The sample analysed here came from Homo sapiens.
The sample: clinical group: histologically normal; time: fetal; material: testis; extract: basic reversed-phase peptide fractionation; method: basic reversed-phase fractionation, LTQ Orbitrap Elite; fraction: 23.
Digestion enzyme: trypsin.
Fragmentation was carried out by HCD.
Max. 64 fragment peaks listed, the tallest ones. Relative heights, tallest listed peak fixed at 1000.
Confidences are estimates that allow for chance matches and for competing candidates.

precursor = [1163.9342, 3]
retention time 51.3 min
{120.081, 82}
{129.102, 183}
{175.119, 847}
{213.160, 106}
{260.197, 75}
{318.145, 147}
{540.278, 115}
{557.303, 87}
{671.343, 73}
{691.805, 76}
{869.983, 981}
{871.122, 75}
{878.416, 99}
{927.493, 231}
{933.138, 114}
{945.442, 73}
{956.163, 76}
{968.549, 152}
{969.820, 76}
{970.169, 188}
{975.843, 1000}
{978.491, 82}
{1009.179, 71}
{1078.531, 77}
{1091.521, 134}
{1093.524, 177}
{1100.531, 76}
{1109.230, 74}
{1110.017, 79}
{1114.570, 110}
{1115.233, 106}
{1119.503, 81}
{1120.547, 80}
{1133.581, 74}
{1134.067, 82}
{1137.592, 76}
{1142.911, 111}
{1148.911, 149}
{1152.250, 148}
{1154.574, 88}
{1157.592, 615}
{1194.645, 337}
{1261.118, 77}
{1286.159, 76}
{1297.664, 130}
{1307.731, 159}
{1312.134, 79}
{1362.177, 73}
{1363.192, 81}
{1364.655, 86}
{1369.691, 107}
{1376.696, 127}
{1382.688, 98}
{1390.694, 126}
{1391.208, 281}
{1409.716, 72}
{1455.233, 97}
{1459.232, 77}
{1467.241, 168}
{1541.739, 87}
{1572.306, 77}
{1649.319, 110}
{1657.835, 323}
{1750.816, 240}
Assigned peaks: y1 +R = 175.119; y5 = 557.303; y6 +N = 671.343; y9 +LAI = 968.549; y11 +PE = 1194.645; y12 +I = 1307.731; y15²⁺ +FQR = 869.983; y16²⁺ +D = 927.493; y30³⁺ = 1114.570; b8 = 878.416; b16 = 1750.816; b19²⁺ +FQR = 1091.521; b22²⁺ +IPE = 1261.118; b25²⁺ +LAI = 1409.716; b30²⁺ = 1657.835; y5-NH3 = 540.278; y23-NH3²⁺ = 1297.664; y24-NH3²⁺ = 1362.177; y25-NH3²⁺ = 1390.694; b3-H2O = 318.145; b30-NH3²⁺ = 1649.319; precursor-H2O³⁺ = 1157.592; imm. F = 120.081
Sequence: FTSLDKGENGTLSREDFQRIPELAINPLGDR isolated at M+1, fairly high, 90%
Modifications: none
Intensity explained: 51%
Backbone bonds with an ion: 10 of 30
Source protein: Calcineurin B homologous protein 1 (CHP1, Q99653)
Species: Homo sapiens
Order not shown by the fragments: T2-E8, N9-E15, F17-R19, P21-E22, L23-I25, P27-D30